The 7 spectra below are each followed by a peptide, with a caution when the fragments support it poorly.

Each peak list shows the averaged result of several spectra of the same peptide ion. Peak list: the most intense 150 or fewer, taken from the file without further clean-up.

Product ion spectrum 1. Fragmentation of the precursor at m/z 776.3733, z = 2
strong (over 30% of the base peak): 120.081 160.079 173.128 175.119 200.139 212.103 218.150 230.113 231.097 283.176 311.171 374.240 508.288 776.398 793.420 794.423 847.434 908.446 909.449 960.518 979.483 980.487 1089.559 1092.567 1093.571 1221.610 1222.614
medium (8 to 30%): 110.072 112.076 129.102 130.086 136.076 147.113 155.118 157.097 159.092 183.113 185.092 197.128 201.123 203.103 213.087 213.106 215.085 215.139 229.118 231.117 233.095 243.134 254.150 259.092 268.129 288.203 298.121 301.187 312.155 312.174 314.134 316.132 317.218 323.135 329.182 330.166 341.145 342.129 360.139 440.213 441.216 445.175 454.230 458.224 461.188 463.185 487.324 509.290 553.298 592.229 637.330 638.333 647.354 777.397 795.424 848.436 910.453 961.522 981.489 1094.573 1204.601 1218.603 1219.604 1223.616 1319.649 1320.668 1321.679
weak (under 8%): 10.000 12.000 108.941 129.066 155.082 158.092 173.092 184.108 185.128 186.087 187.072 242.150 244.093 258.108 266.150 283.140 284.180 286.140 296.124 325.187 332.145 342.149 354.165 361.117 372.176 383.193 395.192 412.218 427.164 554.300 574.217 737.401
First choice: MTTEELAEC(cam)LGVAK
Probability: 99%
Marked peaks:
  847.434 y8
  960.518 y9
  374.240 y4
  218.150 y2
  1089.559 y10
  200.139 y2-H2O
  360.139 internal-TEE
  201.123 y2-NH3
  316.132 b3-H2O
  647.354 y6
  215.085 b2-H2O
  848.436 y8 13C
  233.095 b2
  961.522 y9 13C
  129.102 y1-H2O
  147.113 y1
  1320.668 y12 13C
  1319.649 y12
  1218.603 y11
  130.086 y1-NH3
  317.218 y3
  1321.679 y12 13C2
  342.129 internal-TEE-H2O
  487.324 y5
  461.188 internal-TTEE
  445.175 b4-H2O
  1219.604 y11 13C
  314.134 internal-TTE-H2O
  592.229 b5
  463.185 b4
  361.117 internal-AEC(cam)
  574.217 b5-H2O
  372.176 internal-EEL
  332.145 internal-TTE
  354.165 internal-EEL-H2O

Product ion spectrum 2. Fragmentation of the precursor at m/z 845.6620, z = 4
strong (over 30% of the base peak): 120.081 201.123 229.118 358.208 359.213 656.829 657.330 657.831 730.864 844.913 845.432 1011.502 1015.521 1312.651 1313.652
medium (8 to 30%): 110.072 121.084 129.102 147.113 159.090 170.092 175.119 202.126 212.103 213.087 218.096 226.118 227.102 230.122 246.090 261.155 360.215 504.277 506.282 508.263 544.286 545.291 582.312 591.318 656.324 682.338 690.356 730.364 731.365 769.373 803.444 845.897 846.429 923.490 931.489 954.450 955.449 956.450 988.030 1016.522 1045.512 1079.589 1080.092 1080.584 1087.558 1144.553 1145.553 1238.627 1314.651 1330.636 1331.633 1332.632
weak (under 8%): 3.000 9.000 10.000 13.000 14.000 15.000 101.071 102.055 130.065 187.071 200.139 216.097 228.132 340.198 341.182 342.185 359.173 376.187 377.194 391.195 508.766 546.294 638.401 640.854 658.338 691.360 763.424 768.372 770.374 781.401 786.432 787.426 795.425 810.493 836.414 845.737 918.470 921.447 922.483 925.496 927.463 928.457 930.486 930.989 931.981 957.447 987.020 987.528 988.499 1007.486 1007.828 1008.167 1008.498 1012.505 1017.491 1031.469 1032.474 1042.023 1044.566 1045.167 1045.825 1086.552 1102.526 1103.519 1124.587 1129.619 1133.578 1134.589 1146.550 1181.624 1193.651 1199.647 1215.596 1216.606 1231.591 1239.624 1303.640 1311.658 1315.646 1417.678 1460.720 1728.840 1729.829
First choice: N(deam)MITAIHEQTGTPQKPVDWSEPDLWISER
Probability: 40%
Alternative assignments: NMITAIHEQTGTPQ(deam)KPVDWSEPDLWISER, 35%; NMITAIHEQ(deam)TGTPQKPVDWSEPDLWISER, 10%
The doubt is over which residue is modified.
Marked peaks, assuming the first:
  1015.521 y8
  1016.522 y8 13C
  1144.553 y9
  1145.553 y9 13C
  508.263 y8^2+
  690.356 y5
  110.072 H immonium
  159.090 W immonium
  504.277 y4
  803.444 y6
  175.119 y1
  1007.828 y26^3+ 13C
  918.470 y7
  391.195 y3
  1146.550 y9 13C2
  1728.840 y14
  1231.591 y10
  1729.829 y14 13C
  1008.167 y26^3+ 13C2
  1417.678 y11
  508.766 y8^2+ 13C
  101.071 Q immonium
  1008.498 y26^3+ 13C3
  1007.486 y26^3+
  691.360 y5 13C
  102.055 E immonium

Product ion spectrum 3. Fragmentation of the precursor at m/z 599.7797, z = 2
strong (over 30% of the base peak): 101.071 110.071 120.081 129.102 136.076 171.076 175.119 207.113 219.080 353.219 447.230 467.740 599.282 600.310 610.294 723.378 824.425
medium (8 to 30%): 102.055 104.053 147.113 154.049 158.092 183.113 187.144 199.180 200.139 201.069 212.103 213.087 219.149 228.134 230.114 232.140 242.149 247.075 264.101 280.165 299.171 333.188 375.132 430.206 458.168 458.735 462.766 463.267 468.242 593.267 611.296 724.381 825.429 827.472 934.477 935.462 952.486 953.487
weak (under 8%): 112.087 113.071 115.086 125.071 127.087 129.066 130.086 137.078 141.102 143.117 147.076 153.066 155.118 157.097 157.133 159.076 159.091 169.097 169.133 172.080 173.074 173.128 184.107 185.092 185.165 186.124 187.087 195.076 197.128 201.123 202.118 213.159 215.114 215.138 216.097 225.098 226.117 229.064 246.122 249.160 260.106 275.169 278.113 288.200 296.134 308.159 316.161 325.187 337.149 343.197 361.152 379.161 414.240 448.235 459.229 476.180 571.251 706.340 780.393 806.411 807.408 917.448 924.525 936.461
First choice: N(deam)MQTLYNTGR
Probability: 99%
Marked peaks:
  610.294 y5
  824.425 y7
  723.378 y6
  101.071 Q immonium
  136.076 Y immonium
  219.080 a2
  447.230 y4
  467.740 y8-H2O^2+
  175.119 y1
  952.486 y8
  825.429 y7 13C
  611.296 y5 13C
  935.462 y8-NH3
  247.075 b2
  212.103 internal-QT-H2O
  724.381 y6 13C
  333.188 y3
  104.053 M immonium
  468.242 y8-H2O^2+ 13C
  953.487 y8 13C
  458.168 b4-H2O
  375.132 b3
  187.144 internal-TL-CO
  232.140 y2
  430.206 y4-NH3
  230.114 internal-QT
  158.092 y1-NH3
  593.267 y5-NH3
  934.477 y8-H2O
  936.461 y8-NH3 13C
  229.064 b2-H2O
  197.128 internal-TL-H2O
  215.138 internal-TL
  476.180 b4
  278.113 internal-YN
  260.106 internal-MQ
  448.235 y4 13C
  112.087 R-NH3 immonium
  216.097 internal-NT
  316.161 y3-NH3
  806.411 y7-H2O
  137.078 Y immonium 13C
  325.187 internal-QTL-H2O
  571.251 b5-H2O
  159.076 internal-TG
  807.408 y7-H2O 13C
  202.118 internal-QT-CO
  215.114 y2-NH3
  379.161 internal-YNT
  361.152 internal-MQT
  343.197 internal-QTL

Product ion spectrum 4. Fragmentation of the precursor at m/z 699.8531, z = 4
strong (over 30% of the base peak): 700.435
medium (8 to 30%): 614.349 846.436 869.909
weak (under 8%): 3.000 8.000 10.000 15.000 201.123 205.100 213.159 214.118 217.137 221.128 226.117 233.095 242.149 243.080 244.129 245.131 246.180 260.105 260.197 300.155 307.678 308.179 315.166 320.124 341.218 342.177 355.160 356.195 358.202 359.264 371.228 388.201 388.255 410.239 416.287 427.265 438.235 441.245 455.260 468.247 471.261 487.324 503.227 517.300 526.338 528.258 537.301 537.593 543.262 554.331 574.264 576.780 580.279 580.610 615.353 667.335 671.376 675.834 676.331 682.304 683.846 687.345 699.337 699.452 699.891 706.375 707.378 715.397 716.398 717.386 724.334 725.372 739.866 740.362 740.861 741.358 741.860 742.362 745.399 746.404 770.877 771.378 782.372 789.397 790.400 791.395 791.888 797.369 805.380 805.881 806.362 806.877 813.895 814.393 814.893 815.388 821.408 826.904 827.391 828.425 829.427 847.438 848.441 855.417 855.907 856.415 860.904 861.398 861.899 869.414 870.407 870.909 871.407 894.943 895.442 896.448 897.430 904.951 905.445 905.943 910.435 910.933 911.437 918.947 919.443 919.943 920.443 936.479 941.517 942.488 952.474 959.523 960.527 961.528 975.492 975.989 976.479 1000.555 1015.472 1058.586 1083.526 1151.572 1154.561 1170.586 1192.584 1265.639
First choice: MQKDALNN(deam)VHITDEQVLMTPEQLK
Probability: 55%
Alternative assignments: MQKDALN(deam)NVHITDEQVLMTPEQLK, 45%
The doubt is over which residue is modified.
Marked peaks, assuming the first:
  614.349 y5
  869.909 b15^2+
  846.436 y7
  715.397 y6
  870.407 b15^2+ 13C
  959.523 y8
  919.443 b16^2+
  805.881 b14^2+
  847.438 y7 13C
  919.943 b16^2+ 13C
  615.353 y5 13C
  960.527 y8 13C
  716.398 y6 13C
  870.909 b15^2+ 13C2
  741.358 b13^2+
  355.160 internal-PEQ
  260.105 b2
  828.425 y7-H2O
  920.443 b16^2+ 13C2
  307.678 y5^2+
  861.398 b15-H2O^2+ 13C
  217.137 internal-LM-CO
  860.904 b15-H2O^2+
  941.517 y8-H2O
  741.860 b13^2+ 13C
  388.255 y3
  975.989 b17^2+
  910.933 b16-H2O^2+ 13C
  829.427 y7-H2O 13C
  848.441 y7 13C2
  910.435 b16-H2O^2+
  503.227 b4
  468.247 internal-PEQL
  1083.526 b19-NH3^2+
  574.264 b5
  244.129 internal-KD
  976.479 b17^2+ 13C
  233.095 internal-MT
  471.261 y8-H2O^2+
  245.131 internal-LM
  300.155 internal-DAL
  213.159 internal-VL
  517.300 y4
  308.179 y5^2+ 13C
  358.202 y6^2+
  576.780 b10^2+
  861.899 b15-H2O^2+ 13C2
  242.149 internal-QL
  537.593 b14^3+
  1058.586 y9
  687.345 b6
  371.228 y3-NH3
  797.369 b14-NH3^2+
  683.846 b12^2+
  871.407 b15^2+ 13C3
  243.080 b2-NH3
  911.437 b16-H2O^2+ 13C2
  961.528 y8 13C2
  1015.472 b9
  742.362 b13^2+ 13C2
  580.279 b15^3+
  942.488 y8-NH3
  388.201 b3
  580.610 b15^3+ 13C
  260.197 y2
  1265.639 b11
  341.218 internal-QVL
  315.166 internal-KDA
  205.100 internal-MT-CO

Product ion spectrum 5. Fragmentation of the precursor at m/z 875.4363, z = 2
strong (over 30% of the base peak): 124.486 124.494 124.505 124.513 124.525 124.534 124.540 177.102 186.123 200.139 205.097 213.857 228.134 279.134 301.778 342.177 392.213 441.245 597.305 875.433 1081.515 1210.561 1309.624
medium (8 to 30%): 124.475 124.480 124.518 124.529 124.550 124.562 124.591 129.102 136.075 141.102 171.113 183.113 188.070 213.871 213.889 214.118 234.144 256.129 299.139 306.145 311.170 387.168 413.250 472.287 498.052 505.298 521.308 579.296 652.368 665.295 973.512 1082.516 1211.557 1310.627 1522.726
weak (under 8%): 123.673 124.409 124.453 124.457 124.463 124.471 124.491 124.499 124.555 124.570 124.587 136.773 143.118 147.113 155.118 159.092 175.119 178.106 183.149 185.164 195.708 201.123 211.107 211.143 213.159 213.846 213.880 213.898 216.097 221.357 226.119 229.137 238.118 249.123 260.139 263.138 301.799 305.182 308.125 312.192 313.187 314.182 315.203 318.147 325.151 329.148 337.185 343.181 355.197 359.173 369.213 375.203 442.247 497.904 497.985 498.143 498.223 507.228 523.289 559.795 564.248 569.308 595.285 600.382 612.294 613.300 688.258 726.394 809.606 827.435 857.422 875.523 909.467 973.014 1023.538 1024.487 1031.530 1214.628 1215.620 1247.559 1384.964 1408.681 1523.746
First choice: NINVVEGN(deam)EQFISASK
Probability: 99%
Marked peaks:
  228.134 b2
  875.433 p^2+
  200.139 a2
  342.177 b3
  1210.561 y11
  1309.624 y12
  1081.515 y10
  441.245 b4
  392.213 y4
  1310.627 y12 13C
  129.102 y1-H2O
  1211.557 y11 13C
  1522.726 y14
  234.144 y2
  1082.516 y10 13C
  505.298 y5
  413.250 a4
  652.368 y6
  313.187 internal-NVV
  325.151 b3-NH3
  211.107 b2-NH3
  909.467 y8
  343.181 b3 13C
  1523.746 y14 13C
  1408.681 y13
  305.182 y3
  147.113 y1
  229.137 b2 13C
  1024.487 y9
  314.182 a3
  442.247 b4 13C
  523.289 b5-NH3

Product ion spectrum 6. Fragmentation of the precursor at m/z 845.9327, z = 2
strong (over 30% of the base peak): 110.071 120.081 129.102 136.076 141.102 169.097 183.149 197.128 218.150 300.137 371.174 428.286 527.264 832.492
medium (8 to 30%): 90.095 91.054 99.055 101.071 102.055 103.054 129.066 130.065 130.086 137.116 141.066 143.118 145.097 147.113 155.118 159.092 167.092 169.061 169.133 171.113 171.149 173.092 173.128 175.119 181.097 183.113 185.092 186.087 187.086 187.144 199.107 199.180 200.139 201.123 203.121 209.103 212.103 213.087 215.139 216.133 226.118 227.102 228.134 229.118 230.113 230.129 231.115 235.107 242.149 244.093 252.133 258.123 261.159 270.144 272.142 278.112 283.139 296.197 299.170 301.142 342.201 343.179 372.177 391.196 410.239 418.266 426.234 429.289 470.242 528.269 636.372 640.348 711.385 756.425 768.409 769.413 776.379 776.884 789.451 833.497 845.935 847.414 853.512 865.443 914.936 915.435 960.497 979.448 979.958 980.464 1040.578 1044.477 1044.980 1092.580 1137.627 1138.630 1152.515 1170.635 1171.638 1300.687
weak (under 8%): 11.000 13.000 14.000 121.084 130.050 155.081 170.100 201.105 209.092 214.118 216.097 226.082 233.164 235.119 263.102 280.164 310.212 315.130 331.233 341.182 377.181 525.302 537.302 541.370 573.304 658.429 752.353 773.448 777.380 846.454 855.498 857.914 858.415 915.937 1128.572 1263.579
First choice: PEHAKC(cam)DGPSALPLAK
Probability: 90%
Marked peaks:
  129.102 y1-H2O
  110.071 H immonium
  428.286 y4
  218.150 y2
  147.113 y1
  130.086 y1-NH3
  102.055 E immonium
  429.289 y4 13C
  201.123 y2-NH3
  200.139 y2-H2O
  853.512 y9
  845.935 p^2+
  227.102 b2
  199.107 a2
  541.370 y5
  1263.579 b12
  1128.572 y11
  209.092 b2-H2O
  331.233 y3

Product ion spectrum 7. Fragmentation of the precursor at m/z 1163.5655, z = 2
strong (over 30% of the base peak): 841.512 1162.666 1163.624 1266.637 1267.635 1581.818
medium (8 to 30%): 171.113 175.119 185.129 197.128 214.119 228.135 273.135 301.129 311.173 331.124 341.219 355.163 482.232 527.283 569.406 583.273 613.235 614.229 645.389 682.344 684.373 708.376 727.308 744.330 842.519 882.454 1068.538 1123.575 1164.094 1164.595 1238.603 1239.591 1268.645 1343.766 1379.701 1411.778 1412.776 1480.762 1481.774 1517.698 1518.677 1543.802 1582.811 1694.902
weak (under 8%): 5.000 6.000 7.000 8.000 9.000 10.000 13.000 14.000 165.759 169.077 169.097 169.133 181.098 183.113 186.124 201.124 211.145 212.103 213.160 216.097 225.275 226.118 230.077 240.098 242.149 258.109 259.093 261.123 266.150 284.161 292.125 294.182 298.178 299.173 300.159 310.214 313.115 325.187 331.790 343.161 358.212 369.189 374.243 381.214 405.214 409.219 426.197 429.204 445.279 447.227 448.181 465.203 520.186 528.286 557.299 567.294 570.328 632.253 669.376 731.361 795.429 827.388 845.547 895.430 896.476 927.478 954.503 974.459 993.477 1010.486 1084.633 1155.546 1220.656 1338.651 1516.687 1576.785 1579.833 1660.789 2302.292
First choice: NWDN(deam)TITTIPTWSLVSDSFK
Probability: 95%
Marked peaks:
  1266.637 y11
  1267.635 y11 13C
  1581.818 y14
  583.273 y5
  273.135 a2
  682.344 y6
  1582.811 y14 13C
  301.129 b2
  882.454 y8
  1480.762 y13
  1694.902 y15
  727.308 b6-H2O
  614.229 b5-H2O
  1481.774 y13 13C
  1268.645 y11 13C2
  1068.538 y9
  684.373 internal-PTWSLV
  795.429 y7
  381.214 y3
  294.182 y2

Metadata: The origin of the sample is Escherichia coli. Fragmentation was done with HCD.